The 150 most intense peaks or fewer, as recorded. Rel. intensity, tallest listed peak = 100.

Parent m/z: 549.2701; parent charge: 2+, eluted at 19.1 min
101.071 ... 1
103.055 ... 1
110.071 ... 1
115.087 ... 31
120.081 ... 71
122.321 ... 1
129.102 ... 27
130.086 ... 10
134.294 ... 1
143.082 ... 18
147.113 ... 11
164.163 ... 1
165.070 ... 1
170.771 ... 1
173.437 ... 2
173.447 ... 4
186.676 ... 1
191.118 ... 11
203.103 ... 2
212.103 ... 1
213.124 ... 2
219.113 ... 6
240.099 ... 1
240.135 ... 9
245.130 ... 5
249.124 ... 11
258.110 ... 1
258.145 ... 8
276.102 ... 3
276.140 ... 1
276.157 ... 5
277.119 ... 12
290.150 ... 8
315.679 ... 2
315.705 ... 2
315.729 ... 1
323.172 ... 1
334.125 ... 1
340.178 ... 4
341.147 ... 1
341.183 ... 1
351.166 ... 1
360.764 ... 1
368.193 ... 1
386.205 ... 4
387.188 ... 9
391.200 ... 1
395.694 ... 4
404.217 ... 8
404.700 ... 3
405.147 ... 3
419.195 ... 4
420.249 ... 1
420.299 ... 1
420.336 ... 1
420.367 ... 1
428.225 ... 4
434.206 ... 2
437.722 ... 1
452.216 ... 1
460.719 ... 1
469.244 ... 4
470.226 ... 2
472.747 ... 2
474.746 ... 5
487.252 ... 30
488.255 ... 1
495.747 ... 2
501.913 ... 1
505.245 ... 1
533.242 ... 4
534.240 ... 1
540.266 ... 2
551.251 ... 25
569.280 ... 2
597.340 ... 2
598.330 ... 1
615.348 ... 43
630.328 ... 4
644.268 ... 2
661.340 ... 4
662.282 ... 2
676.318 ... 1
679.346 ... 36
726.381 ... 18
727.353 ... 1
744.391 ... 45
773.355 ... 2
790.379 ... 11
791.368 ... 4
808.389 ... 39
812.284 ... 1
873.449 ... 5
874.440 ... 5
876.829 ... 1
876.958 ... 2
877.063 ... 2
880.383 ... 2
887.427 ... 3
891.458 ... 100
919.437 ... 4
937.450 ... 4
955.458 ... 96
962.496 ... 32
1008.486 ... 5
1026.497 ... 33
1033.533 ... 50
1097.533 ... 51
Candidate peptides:
  AAFEKM[+15.9949]QEK (99%)
Mods: oxidation on M6 | Theoretical neutral mass: 1096.5223 Da | Matched intensity: 83% | Protein match: Protein FAM32A (FAM32A, Q9Y421) | Residues: 63-71 | Species: Homo sapiens | Observed mass: 1096.526 Da | Order not fixed by the main ion series: none
Marked peaks: 147.113 (y1), 276.157 (y2), 404.217 (y3), 551.251 (y4), 679.346 (y5), 340.178 (y5^2), 808.389 (y6), 404.700 (y6^2), 955.458 (y7), 1026.497 (y8), 143.082 (b2), 290.150 (b3), 419.195 (b4), 129.102 (y1-18), 130.086 (y1-17), 258.145 (y2-18), 386.205 (y3-18), 387.188 (y3-17), 487.252 (y4-64), 533.242 (y4-18), 615.348 (y5-64), 661.340 (y5-18), 744.391 (y6-64), 790.379 (y6-18), 791.368 (y6-17), 395.694 (y6-18^2), 891.458 (y7-64), 937.450 (y7-18), 962.496 (y8-64), 1008.486 (y8-18), 630.328 (b6-64), 676.318 (b6-18), 887.427 (b8-64), 115.087 (a2), 391.200 (a4), 540.266 (precursor-18^2), 1097.533 (precursor), 191.118 (internal AF-28), 219.113 (internal AF), 240.099 (internal QE-18), 249.124 (internal FE-28), 258.110 (internal QE), 276.102 (internal M[+15.9949]Q), 276.140 (internal KM[+15.9949]), 277.119 (internal FE), 405.147 (internal M[+15.9949]QE), 101.071 (immonium Q), 120.081 (immonium F), 488.255 (y4-64 M+1)

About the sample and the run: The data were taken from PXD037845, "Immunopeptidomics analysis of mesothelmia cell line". This sample is of Homo sapiens origin. The peptides were not produced by a protease digestion step. Measurements were performed with Orbitrap Fusion as the instrument.